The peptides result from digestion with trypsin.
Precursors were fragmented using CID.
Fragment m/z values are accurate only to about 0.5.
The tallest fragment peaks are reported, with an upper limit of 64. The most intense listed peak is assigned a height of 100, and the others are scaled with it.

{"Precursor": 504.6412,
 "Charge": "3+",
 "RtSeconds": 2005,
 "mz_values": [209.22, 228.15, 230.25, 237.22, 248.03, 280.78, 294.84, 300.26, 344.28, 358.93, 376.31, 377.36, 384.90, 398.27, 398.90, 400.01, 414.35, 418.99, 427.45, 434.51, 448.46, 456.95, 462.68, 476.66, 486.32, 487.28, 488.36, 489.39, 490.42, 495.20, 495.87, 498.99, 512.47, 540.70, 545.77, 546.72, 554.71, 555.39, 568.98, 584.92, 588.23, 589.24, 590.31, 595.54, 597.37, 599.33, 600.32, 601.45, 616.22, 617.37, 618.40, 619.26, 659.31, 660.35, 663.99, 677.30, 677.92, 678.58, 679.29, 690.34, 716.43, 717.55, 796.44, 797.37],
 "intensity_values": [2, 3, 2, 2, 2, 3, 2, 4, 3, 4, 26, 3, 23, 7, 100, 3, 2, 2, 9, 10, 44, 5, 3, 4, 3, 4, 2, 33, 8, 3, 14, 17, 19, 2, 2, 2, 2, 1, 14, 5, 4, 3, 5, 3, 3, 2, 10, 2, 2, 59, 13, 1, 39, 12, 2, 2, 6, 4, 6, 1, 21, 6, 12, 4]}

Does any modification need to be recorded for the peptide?
Yes, it bears a TMT 6/10/11-plex tag on the N-terminus and a TMT 6/10/11-plex tag on K9.

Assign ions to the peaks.
376.31 -> y1 +K[TMT6plex], 489.39 -> y2 +L, 617.37 -> y3 +Q, 716.43 -> y4 +V, 427.45 -> y5^2 +H, 584.92 -> y8^2 +PFA, 344.28 -> b1 +[TMT6plex]-N, 588.23 -> b3 +PF, 659.31 -> b4 +A, 796.44 -> b5 +H, 398.90 -> b5^2, 448.46 -> b6^2 +V, 512.47 -> b7^2 +Q, 568.98 -> b8^2 +L, 600.32 -> y3-NH3, 498.99 -> precursor-H2O^3, 377.36 -> y1 13C, 490.42 -> y2 13C, 601.45 -> y3-NH3 13C, 618.40 -> y3 13C, 660.35 -> b4 13C, 717.55 -> y4 13C, 797.37 -> b5 13C

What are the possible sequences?
#1 [TMT6plex]-NPFAHVQLK[TMT6plex] (confidence 99%)

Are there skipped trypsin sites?
None present.

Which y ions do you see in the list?
y1, y2, y3, y4, y5 and y8.